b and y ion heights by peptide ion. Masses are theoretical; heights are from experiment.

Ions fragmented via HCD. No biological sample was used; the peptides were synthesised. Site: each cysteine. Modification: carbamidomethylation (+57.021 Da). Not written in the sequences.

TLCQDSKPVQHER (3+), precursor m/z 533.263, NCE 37
- 175.119  12 y1
- 215.139  12 b2
- 285.143  1 y4^2+
- 304.162  6 y2
- 334.677  1 y5^2+
- 383.204  14 y6^2+
- 441.220  13 y3
- 447.251  3 y7^2+
- 490.767  6 y8^2+
- 548.281  6 y9^2+
- 569.279  14 y4
- 612.310  6 y10^2+
- 668.347  6 y5
- 692.325  21 y11^2+
- 748.867  2 y12^2+
- 765.400  100 y6
- 893.495  7 y7
- 980.527  10 y8
- 1095.554  13 y9

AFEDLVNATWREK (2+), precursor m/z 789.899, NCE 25
- 219.113  40 b2
- 463.182  40 b4
- 558.812  20 y9^2+
- 576.266  40 b5
- 616.325  20 y10^2+
- 675.335  20 b6
- 680.846  60 y11^2+
- 719.383  40 y5
- 904.464  100 y7
- 1003.532  60 y8

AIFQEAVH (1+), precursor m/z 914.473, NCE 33
- 156.077  100 y1
- 185.128  24 b2
- 255.145  50 y2
- 326.182  37 y3
- 332.197  14 b3
- 455.225  26 y4
- 460.255  19 b4
- 583.283  7 y5
- 589.298  50 b5
- 660.335  35 b6
- 730.352  18 y6
- 759.404  7 b7

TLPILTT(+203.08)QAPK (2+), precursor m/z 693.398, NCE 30
- 147.113  4 y1
- 215.139  100 b2
- 244.166  43 y2
- 312.192  25 b3
- 315.203  20 y3
- 425.276  33 b4
- 443.261  29 y4
- 538.360  11 b5
- 586.332  40 y9^2+
- 639.408  11 b6
- 747.388  10 y5
- 848.436  40 y6
- 961.520  80 y7
- 1074.604  14 y8
- 1171.657  80 y9

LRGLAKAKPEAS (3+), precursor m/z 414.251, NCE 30
- 106.050  74 y1
- 177.087  33 y2
- 270.192  7 b2
- 327.214  11 b3
- 355.737  26 b7^2+
- 365.708  9 y7^2+
- 403.182  60 y4
- 419.785  47 b8^2+
- 440.298  43 b4
- 468.311  8 b9^2+
- 511.335  97 b5
- 531.277  13 y5
- 532.832  64 b10^2+
- 568.351  100 b11^2+
- 602.314  49 y6
- 639.430  20 b6
- 710.467  18 b7
- 730.409  11 y7
- 838.562  24 b8

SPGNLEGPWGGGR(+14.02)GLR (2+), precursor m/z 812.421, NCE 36
- 175.119  43 y1
- 185.092  13 b2
- 242.114  7 b3
- 345.224  13 y3
- 356.156  48 b4
- 469.241  13 b5
- 513.783  100 y10^2+
- 578.305  10 y11^2+
- 598.283  7 b6
- 691.868  8 y13^2+
- 720.379  36 y14^2+
- 768.905  26 y15^2+
- 1026.559  35 y10
- 1449.723  9 b15